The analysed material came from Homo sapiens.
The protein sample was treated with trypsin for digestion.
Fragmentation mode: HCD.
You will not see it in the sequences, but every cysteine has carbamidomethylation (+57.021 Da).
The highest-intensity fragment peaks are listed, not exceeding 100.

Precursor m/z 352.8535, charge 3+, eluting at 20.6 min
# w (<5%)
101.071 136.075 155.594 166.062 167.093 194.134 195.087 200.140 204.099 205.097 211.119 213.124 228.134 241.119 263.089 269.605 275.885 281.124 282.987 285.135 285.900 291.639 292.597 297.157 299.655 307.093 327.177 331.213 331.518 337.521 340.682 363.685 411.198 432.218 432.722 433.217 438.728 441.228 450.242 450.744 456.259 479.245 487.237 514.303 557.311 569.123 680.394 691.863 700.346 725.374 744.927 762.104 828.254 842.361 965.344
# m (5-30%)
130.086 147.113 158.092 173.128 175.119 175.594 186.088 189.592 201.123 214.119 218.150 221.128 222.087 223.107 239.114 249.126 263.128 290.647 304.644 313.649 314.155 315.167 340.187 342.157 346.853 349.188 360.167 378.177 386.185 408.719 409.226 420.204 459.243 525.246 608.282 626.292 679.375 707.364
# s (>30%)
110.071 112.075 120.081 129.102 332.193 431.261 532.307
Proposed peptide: [Acetyl]-PTHFTVNAK (near certain, 99%)
Mods: acetylation on the N-terminus | Molecular formula: C48H73N13O14 | Theoretical neutral mass: 1055.5400 Da | Error: -1.3 ppm | Protein: Filamin-A (FLNA, P21333) | Organism: Homo sapiens | Order not fixed by the main ion series: none
Peak assignments:
147.113  y1
218.150  y2
332.193  y3
431.261  y4
532.307  y5
679.375  y6
340.187  y6 2+
408.719  y7 2+
459.243  y8 2+
241.119  b2
378.177  b3
189.592  b3 2+
525.246  b4
263.128  b4 2+
626.292  b5
313.649  b5 2+
420.204  b7 2+
129.102  y1-H2O
130.086  y1-NH3
200.140  y2-H2O
201.123  y2-NH3
315.167  y3-NH3
514.303  y5-H2O
450.242  y8-H2O 2+
223.107  b2-H2O
360.167  b3-H2O
608.282  b5-H2O
304.644  b5-H2O 2+
411.198  b7-H2O 2+
112.075  a1
213.124  a2
346.853  precursor-H2O 3+
158.092  int. NA-CO
186.088  int. NA
211.119  int. TH-CO
214.119  int. VN
239.114  int. TH
285.135  int. HF
110.071  imm H
120.081  imm F